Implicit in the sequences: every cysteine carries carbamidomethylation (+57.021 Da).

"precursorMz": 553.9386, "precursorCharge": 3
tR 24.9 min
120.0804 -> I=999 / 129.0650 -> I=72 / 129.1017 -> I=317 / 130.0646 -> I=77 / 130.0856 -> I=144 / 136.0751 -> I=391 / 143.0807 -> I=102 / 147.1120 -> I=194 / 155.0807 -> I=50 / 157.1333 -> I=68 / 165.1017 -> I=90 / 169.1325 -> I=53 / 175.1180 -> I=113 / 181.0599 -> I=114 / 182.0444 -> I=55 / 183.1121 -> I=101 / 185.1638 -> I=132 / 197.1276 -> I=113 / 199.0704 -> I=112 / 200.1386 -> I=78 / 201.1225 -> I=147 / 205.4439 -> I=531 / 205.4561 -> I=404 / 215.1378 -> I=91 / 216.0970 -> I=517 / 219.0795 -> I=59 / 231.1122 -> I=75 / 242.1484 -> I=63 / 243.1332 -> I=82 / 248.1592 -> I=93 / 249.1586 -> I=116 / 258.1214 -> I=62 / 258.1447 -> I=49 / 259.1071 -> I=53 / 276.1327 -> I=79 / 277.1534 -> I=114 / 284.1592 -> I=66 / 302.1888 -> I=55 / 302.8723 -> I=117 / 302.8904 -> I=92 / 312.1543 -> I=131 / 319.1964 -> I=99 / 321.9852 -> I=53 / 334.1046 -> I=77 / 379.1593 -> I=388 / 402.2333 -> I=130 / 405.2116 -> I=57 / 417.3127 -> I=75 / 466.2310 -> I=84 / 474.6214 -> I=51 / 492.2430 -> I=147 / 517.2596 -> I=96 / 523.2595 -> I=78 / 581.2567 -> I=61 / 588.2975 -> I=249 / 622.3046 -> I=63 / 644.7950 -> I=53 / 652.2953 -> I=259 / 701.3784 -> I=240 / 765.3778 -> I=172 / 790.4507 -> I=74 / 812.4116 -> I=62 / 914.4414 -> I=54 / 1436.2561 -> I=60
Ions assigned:
m/z 120.0804: F immonium
m/z 129.1017: y1-H2O
m/z 130.0856: y1-NH3
m/z 136.0751: Y immonium
m/z 147.1120: y1
m/z 199.0704: b2-NH3
m/z 216.0970: b2
m/z 219.0795: int. M[Oxidation]A
m/z 242.1484: int. LQ
m/z 248.1592: y2
m/z 249.1586: int. YL-CO
m/z 276.1327: int. QF
m/z 277.1534: int. YL
m/z 319.1964: y3
m/z 334.1046: int. ADM[Oxidation]
m/z 379.1593: b3
m/z 402.2333: y4-CH4SO
m/z 405.2116: int. QYL
m/z 466.2310: y4
m/z 492.2430: b4
m/z 517.2596: y5-CH4SO
m/z 581.2567: y5
m/z 588.2975: y6-CH4SO
m/z 652.2953: y6
m/z 701.3784: y7-CH4SO
m/z 765.3778: y7
Peptide: SQYLQFQLADM[Oxidation]ATK, probability 99%
Mods: oxidation on M11
Error: -2.1 ppm
Explained intensity: 58%
Bonds covered: 10 of 13
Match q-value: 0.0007
Observed mass: 1658.794 Da
Residues whose order the peaks leave open: S1-Q2, Q5-Q7

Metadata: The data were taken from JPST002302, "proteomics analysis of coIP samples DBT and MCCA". The analysed material came from Mus musculus. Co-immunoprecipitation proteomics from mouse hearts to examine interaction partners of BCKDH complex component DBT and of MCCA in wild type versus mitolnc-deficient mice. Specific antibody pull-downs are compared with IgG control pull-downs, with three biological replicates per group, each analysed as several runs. The proteins underwent trypsin digestion. Fragmentation was carried out by HCD, with Q Exactive as the instrument.